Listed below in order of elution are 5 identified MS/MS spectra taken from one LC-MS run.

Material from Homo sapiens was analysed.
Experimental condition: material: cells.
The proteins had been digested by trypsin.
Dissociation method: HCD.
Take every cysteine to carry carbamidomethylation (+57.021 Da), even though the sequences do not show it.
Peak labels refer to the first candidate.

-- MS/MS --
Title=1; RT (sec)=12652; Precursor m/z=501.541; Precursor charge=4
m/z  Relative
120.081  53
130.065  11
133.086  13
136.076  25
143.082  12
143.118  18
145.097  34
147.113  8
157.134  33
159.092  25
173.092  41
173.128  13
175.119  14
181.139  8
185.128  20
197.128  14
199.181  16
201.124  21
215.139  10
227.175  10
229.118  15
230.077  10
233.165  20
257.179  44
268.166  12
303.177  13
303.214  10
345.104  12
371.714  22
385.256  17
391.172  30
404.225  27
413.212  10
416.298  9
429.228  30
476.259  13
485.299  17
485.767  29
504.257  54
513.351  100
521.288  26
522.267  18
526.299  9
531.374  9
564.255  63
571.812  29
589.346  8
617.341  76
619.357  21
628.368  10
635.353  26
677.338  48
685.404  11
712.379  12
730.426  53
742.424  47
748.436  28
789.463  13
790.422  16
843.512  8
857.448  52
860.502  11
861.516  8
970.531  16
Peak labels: 147.113 (y1) | 303.214 (y2) | 416.298 (y3) | 513.351 (y4) | 257.179 (y4++) | 685.404 (y6) | 742.424 (y7) | 371.714 (y7++) | 857.448 (y8) | 429.228 (y8++) | 970.531 (y9) | 485.767 (y9++) | 521.288 (y10++) | 571.812 (y11++) | 522.267 (b5) | 635.353 (b6) | 748.436 (b7) | 861.516 (b8) | 789.463 (y15-NH3++) | 391.172 (b4-H2O) | 504.257 (b5-H2O) | 617.341 (b6-H2O) | 730.426 (b7-H2O) | 843.512 (b8-H2O) | 173.092 (a2) | 143.082 (internal-AA) | 157.134 (internal-AL-CO) | 185.128 (internal-AL) | 197.128 (internal-LT-H2O) | 199.181 (internal-LL-CO) | 201.124 (internal-LD-CO) | 215.139 (internal-LT) | 227.175 (internal-LL) | 229.118 (internal-LD) | 230.077 (internal-DGG) | 345.104 (internal-DGGD)
First choice: EAAHLLLLTALDGGDPIRK
Confidence: firm
Next best: none
Share of listed intensity explained: 64%
Order not fixed by the main ion series: E1-L5, G14-D15

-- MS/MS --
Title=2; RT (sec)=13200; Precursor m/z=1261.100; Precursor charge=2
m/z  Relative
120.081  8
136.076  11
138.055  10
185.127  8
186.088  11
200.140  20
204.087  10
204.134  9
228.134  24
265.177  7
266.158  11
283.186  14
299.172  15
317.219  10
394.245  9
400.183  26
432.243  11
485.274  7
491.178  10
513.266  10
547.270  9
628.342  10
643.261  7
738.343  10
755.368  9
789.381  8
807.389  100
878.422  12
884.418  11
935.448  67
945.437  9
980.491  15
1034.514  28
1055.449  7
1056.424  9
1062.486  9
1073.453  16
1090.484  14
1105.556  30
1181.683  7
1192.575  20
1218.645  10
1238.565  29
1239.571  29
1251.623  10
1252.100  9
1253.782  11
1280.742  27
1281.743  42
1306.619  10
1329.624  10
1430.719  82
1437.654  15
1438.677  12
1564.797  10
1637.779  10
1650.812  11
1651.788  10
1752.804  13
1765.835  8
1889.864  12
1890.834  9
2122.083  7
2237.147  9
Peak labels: 204.134 (y2) | 317.219 (y3) | 432.243 (y4) | 547.270 (y5) | 807.389 (y7) | 878.422 (y8) | 935.448 (y9) | 1034.514 (y10) | 1105.556 (y11) | 1218.645 (y12) | 1430.719 (y14) | 1650.812 (y16) | 1765.835 (y17) | 228.134 (b2) | 400.183 (b4) | 513.266 (b5) | 755.368 (b7) | 1090.484 (b10) | 789.381 (y7-H2O) | 738.343 (b7-NH3) | 1073.453 (b10-NH3) | 200.140 (a2) | 485.274 (a5) | 1062.486 (a10) | 1252.100 (precursor-NH3++) | 185.127 (internal-IA) | 299.172 (internal-AVGA) | 491.178 (internal-PYDD) | 136.076 (Y immonium)
First choice: NIGDINQDGYPDIAVGAPYDDLGK as its M+1 isotope
Confidence: good
Next best: none
Share of listed intensity explained: 57%
Order not fixed by the main ion series: N1-I2, G3-D4, N6-Q7, G9-Y10, P11-D12, P18-Y19, G23-K24

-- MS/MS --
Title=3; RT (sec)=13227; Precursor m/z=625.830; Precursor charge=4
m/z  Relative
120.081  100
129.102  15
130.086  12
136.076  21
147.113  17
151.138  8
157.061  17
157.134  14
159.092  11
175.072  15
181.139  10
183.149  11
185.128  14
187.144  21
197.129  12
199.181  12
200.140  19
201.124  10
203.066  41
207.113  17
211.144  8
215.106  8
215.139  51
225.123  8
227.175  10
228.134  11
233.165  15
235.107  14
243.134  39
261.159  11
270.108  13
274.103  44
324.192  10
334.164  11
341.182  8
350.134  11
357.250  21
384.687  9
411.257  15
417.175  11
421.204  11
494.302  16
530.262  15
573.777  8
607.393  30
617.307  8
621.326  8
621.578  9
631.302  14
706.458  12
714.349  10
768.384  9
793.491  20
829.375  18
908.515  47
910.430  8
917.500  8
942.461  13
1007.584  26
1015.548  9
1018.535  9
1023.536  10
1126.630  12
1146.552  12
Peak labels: 147.113 (y1) | 357.250 (y3) | 1126.630 (y9) | 917.500 (y16++) | 270.108 (b3) | 417.175 (b4) | 530.262 (b5) | 334.164 (b6++) | 384.687 (b7++) | 631.302 (b12++) | 421.204 (b12+++) | 129.102 (y1-H2O) | 130.086 (y1-NH3) | 942.461 (b17-H2O++) | 621.326 (precursor-H2O++++) | 621.578 (precursor-NH3++++) | 120.081 (F immonium) | 136.076 (Y immonium)
First choice: PGDFIHTLGDAHIYLNHIEPLK
Confidence: good
Next best: none
Share of listed intensity explained: 30%
Order not fixed by the main ion series: P1-D3, L8-H12, Y14-E19, P20-L21

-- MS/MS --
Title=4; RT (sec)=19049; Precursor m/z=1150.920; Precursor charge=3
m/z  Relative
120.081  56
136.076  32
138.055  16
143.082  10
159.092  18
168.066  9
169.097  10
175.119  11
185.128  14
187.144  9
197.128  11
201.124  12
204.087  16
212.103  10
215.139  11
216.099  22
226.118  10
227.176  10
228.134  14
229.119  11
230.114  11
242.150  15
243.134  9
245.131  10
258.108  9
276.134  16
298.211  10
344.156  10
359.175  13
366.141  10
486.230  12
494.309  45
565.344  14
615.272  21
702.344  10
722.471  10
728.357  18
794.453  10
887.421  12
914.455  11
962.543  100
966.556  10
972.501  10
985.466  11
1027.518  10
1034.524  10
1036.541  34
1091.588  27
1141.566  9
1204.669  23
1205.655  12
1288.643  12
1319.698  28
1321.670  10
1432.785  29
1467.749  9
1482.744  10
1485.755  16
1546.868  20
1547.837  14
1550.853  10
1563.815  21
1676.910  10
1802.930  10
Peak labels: 494.309 (y4) | 565.344 (y5) | 794.453 (y8) | 962.543 (y10) | 1091.588 (y11) | 1204.669 (y12) | 1319.698 (y13) | 1432.785 (y14) | 1563.815 (y15) | 1676.910 (y16) | 1482.744 (y27++) | 143.082 (b2) | 230.114 (b3) | 486.230 (b5) | 615.272 (b6) | 728.357 (b7) | 985.466 (b9) | 1288.643 (y24-NH3++) | 212.103 (b3-H2O) | 169.097 (internal-PA) | 187.144 (internal-TL-CO) | 197.128 (internal-TL-H2O) | 201.124 (internal-SI) | 215.139 (internal-TL) | 216.099 (internal-SQ) | 228.134 (internal-LN) | 229.119 (internal-LD) | 243.134 (internal-EI) | 245.131 (internal-ML) | 258.108 (internal-QE) | 344.156 (internal-SQQ) | 359.175 (internal-LNM)
First choice: AASQQEIEQSIETLNMLMLDLEPASAAAPLHK as its M+1 isotope
Confidence: good
Next best: none
Share of listed intensity explained: 55%
Order not fixed by the main ion series: E8-Q9, S10-M16, P23-A24, S25-A27, P29-K32

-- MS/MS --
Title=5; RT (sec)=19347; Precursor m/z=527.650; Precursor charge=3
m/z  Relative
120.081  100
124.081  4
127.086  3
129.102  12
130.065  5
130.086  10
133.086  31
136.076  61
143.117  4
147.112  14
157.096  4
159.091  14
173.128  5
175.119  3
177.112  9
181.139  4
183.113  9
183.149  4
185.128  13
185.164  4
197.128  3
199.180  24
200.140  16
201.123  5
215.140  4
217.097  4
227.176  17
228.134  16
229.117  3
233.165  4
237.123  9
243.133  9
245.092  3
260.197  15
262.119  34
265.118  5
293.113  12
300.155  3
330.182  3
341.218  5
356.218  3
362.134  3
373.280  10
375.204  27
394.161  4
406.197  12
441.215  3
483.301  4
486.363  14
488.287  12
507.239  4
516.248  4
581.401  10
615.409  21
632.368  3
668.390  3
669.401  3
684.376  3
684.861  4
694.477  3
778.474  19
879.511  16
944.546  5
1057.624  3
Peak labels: 147.112 (y1) | 260.197 (y2) | 373.280 (y3) | 486.363 (y4) | 615.409 (y5) | 778.474 (y6) | 879.511 (y7) | 262.119 (b2) | 375.204 (b3) | 488.287 (b4) | 129.102 (y1-H2O) | 130.086 (y1-NH3) | 245.092 (b2-NH3) | 197.128 (internal-LT-H2O) | 199.180 (internal-IL-CO) | 200.140 (internal-NI-CO) | 215.140 (internal-LT) | 227.176 (internal-IL) | 228.134 (internal-NI) | 237.123 (internal-TY-CO) | 243.133 (internal-EI) | 265.118 (internal-TY) | 293.113 (internal-YE) | 341.218 (internal-NIL) | 356.218 (internal-EIL) | 394.161 (internal-TYE) | 406.197 (internal-YEI) | 120.081 (F immonium) | 136.076 (Y immonium)
First choice: FNILLTTYEILLK
Confidence: firm
Next best: none
Share of listed intensity explained: 73%
Order not fixed by the main ion series: F1-N2, L5-T6